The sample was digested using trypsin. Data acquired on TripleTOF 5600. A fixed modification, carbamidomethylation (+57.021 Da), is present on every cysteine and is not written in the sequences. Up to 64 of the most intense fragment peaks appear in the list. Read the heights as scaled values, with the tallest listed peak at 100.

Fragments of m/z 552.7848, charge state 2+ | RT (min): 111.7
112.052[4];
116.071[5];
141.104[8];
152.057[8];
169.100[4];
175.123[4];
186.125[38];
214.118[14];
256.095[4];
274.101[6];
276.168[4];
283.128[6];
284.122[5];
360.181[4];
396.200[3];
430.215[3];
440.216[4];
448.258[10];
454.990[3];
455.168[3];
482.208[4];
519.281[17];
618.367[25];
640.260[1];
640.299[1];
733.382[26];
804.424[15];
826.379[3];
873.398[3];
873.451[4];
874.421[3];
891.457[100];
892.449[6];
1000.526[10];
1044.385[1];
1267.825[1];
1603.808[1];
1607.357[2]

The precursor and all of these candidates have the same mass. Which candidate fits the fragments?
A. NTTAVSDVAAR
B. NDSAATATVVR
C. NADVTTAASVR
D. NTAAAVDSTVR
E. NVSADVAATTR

(E)
b and y ions matched to peaks: 0 for A, 0 for B, 0 for C, 0 for D and 8 for E.

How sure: 0.99
Annotation: 891.457 = y9, 186.125 = a2, 733.382 = y7, 618.367 = y6, 519.281 = y5, 804.424 = y8, 214.118 = b2, 448.258 = y4, 284.122 = b3-NH3, 276.168 = y2, 873.451 = y9-H2O, 360.181 = y3-NH3, 874.421 = y9-NH3, 640.299 = b7-NH3